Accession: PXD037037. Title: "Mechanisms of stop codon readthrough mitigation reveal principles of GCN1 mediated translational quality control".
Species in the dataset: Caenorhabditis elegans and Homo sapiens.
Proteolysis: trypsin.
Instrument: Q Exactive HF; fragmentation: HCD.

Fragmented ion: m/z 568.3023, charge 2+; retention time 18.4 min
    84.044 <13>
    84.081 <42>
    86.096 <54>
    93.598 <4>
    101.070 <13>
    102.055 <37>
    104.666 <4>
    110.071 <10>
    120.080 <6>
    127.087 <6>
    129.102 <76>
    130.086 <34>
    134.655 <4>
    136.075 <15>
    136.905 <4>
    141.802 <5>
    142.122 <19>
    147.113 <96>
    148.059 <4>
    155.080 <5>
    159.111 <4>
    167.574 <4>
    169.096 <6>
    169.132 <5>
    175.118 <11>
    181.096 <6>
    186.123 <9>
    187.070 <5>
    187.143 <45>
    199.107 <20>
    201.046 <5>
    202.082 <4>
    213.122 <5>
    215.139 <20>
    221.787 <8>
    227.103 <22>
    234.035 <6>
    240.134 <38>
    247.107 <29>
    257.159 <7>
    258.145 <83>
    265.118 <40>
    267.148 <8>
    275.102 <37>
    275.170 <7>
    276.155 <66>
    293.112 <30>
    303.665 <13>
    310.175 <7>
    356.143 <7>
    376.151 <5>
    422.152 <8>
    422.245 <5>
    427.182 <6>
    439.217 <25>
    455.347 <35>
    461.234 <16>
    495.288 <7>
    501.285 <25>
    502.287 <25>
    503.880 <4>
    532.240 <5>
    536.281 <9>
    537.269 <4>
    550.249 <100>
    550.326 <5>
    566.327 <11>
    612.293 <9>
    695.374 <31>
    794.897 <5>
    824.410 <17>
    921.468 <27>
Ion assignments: {"84.04": "immonium E-H2O", "84.08": "immonium K-NH3", "86.10": "immonium L/I", "102.06": "immonium E", "129.10": "y1-H2O", "130.09": "y1-NH3", "136.08": "immonium Y", "147.11": "y1", "187.14": "a2", "215.14": "b2", "310.18": "y2", "356.14": "internal PEE", "427.18": "internal PEEA", "461.23": "y7++", "495.29": "y3", "566.33": "y4", "612.29": "internal PEEAK[+57.0215]", "695.37": "y5", "824.41": "y6", "921.47": "y7"}
Proposed sequence: ITPEEAK[+57.0215]YK
Certainty: highly likely, 90%
PTMs: carbamidomethylation on K7
Elemental formula: C51H82N12O17
Matched intensity: 41%
Source protein: Small ribosomal subunit protein eS4, X isoform (RPS4X, P62701)
Protein's organism: Homo sapiens
Precursor neutral mass: 1134.590 Da